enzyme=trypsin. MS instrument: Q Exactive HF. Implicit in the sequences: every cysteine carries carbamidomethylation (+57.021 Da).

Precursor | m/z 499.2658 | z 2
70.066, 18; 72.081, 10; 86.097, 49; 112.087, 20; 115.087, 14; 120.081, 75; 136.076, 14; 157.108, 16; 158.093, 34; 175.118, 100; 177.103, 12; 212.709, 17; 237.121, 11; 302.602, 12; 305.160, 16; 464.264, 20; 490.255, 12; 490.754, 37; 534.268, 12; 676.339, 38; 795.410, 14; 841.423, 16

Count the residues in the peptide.
Residues: 8.

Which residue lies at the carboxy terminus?
Arginine, i.e. R.

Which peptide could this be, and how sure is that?
RTFEAAFR [99%]

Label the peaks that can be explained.
175.12: y1, 120.08: immonium F, 676.34: b6, 490.75: precursor-NH3++, 158.09: y1-NH3, 112.09: immonium R-NH3, 464.26: y4, 841.42: y7, 305.16: y2-NH3, 157.11: y1-H2O, 490.26: precursor-H2O++, 534.27: b4